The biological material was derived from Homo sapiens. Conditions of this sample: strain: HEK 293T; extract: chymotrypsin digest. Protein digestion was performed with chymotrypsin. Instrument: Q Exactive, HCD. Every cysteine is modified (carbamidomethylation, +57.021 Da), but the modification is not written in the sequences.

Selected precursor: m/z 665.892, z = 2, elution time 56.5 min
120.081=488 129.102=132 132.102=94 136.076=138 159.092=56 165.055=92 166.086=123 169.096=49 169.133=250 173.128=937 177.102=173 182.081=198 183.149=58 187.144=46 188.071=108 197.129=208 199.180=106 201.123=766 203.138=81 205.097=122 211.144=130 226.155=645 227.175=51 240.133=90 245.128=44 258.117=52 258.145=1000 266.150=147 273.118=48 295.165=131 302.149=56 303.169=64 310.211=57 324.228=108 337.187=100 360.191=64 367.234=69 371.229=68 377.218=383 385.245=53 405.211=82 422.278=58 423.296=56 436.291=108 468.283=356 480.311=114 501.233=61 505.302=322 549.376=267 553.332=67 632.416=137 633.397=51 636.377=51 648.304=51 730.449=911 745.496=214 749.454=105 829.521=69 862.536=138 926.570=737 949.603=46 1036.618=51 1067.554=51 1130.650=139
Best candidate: SIGFPVPKPILY (prob. 99%)
Modified residues: none | Elemental formula: C67H103N13O15 | Calculated monoisotopic mass: 1329.7697 Da | Bonds covered: 9 of 11 | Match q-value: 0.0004 | Protein match: Acyl-CoA dehydrogenase family member 11 (ACAD11, Q709F0) | Species: Homo sapiens | Neutral mass: 1329.769 Da | Residues whose order the peaks leave open: S1-I2, P9-I10
Labelled peaks:
120.081	immonium F
136.076	immonium Y
169.133	internal-PV-CO
173.128	a2
177.102	internal-GF-CO
182.081	y1
183.149	internal-PI-CO
197.129	internal-PV
199.180	internal-IL-CO
201.123	b2
205.097	internal-GF
211.144	internal-PI
226.155	internal-PK
227.175	internal-IL
240.133	b3-H2O
245.128	internal-FP
258.145	b3
295.165	y2
302.149	internal-GFP
324.228	internal-PIL
377.218	a4
405.211	b4
422.278	internal-PVPK
436.291	internal-PKPI
505.302	y4
549.376	internal-PKPIL
632.416	internal-PVPKPI
633.397	y5
730.449	y6
829.521	y7
926.570	y8
1036.618	b10
1130.650	y10